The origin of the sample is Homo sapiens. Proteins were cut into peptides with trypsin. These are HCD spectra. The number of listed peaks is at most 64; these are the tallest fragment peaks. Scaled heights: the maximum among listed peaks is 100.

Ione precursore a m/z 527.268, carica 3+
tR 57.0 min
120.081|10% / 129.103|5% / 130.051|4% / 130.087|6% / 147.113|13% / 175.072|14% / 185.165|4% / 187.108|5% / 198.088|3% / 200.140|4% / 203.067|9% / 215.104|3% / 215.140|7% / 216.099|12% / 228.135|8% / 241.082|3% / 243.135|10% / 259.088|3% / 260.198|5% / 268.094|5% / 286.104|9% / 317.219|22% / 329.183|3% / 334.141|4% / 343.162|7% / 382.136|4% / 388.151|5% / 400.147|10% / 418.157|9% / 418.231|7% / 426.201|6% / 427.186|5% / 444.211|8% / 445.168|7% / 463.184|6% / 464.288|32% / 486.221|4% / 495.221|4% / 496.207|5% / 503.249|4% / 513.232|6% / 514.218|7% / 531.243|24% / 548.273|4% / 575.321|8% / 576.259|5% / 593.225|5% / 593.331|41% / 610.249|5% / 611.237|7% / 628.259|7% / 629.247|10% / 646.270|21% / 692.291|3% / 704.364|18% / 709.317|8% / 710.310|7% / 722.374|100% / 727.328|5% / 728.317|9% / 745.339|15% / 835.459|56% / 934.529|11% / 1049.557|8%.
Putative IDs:
- DSTNLDVLEEFGIK, probability 99%
Chemical formula: C69H110N16O26; Theoretical neutral mass: 1578.7777 Da; Share of listed intensity explained: 85%; Protein's organism: Homo sapiens; Observed mass: 1578.782 Da; Order not shown by the fragments: D1-S2, T3-N4
Labelled peaks:
| m/z | ion |
|---|---|
| 120.08 | immonium F |
| 129.10 | y1-18 |
| 130.09 | y1-17 |
| 147.11 | y1 |
| 175.07 | a2 |
| 187.11 | int DV-28 |
| 198.09 | int TN-18 |
| 200.14 | int NL-28 |
| 203.07 | b2 |
| 215.10 | int DV |
| 215.14 | int LE-28 |
| 216.10 | int TN |
| 228.14 | int NL |
| 243.14 | int LE |
| 260.20 | y2 |
| 286.10 | b3-18 |
| 317.22 | y3 |
| 329.18 | int TNL |
| 334.14 | int EFG |
| 343.16 | int NLD |
| 400.15 | b4-18 |
| 418.16 | b4 |
| 418.23 | y7^2+ |
| 444.21 | int TNLD |
| 463.18 | int EEFG |
| 464.29 | y4 |
| 503.25 | a5 |
| 513.23 | b5-18 |
| 514.22 | b5-17 |
| 531.24 | b5 |
| 575.32 | y5-18 |
| 593.33 | y5 |
| 628.26 | b6-18 |
| 629.25 | b6-17 |
| 646.27 | b6 |
| 704.36 | y6-18 |
| 722.37 | y6 |
| 727.33 | b7-18 |
| 728.32 | b7-17 |
| 745.34 | b7 |
| 835.46 | y7 |
| 934.53 | y8 |
| 1049.56 | y9 |